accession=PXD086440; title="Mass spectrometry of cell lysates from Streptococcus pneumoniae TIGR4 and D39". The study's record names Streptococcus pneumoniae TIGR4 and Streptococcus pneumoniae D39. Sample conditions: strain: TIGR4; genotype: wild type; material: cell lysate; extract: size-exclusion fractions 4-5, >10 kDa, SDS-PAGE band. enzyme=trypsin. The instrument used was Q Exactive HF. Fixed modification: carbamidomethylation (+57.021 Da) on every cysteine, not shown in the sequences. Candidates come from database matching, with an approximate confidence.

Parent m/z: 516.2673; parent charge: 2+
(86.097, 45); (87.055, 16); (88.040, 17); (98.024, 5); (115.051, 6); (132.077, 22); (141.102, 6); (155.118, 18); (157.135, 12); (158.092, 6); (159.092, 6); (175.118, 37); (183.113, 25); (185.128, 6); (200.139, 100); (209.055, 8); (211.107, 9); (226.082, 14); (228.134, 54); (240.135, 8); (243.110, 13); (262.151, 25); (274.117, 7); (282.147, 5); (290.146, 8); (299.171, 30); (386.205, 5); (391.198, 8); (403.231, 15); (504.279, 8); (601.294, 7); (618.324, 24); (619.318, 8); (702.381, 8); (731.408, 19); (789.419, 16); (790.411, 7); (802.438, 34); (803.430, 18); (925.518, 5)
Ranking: {"NQSWIIDR": "high, 99%"}
Molecular formula: C45H70N14O14
Monoisotopic mass: 1030.5196 Da
Explained intensity: 30%
Precursor neutral mass: 1030.520 Da
What each peak is:
m/z 86.097: imm L/I
m/z 175.118: y1
m/z 88.040: imm D
m/z 87.055: a1
m/z 789.419: y6
m/z 403.231: y3
m/z 226.082: b2-NH3
m/z 243.110: b2
m/z 290.146: y2
m/z 702.381: y5
m/z 158.092: y1-NH3
m/z 159.092: imm W
m/z 386.205: y3-NH3
Another precursor seems to contribute: NLALNIESR [z=2] - b2 228.134, y2 262.151, b3 299.171, y4 504.279, y5 618.324, y6 731.408, y7 802.438